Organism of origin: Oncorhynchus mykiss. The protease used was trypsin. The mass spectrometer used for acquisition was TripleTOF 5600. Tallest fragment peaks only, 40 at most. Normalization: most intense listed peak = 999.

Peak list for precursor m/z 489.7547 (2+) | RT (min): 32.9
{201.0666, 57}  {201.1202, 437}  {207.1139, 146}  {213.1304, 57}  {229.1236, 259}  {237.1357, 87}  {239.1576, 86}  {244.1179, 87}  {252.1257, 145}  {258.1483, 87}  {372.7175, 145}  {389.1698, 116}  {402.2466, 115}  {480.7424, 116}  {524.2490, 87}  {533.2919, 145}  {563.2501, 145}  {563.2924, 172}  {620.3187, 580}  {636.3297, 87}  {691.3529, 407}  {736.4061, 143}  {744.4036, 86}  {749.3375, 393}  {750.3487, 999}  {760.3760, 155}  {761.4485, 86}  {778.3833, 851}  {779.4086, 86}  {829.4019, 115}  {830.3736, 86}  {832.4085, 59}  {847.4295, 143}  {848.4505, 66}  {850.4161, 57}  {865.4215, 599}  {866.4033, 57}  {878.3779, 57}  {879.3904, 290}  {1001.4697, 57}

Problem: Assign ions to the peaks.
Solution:
402.25,y3
533.29,y4
620.32,y5
691.35,y6
778.38,y7
865.42,y8
201.12,b2
760.38,y7-H2O
480.74,precursor-H2O++

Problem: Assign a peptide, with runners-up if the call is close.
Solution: LSSASMNIR
Certainty: 0.99

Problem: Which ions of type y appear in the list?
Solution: y3, y4, y5, y6, y7 and y8.

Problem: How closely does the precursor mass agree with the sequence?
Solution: Calc. m/z 489.7555, error -1.6 ppm.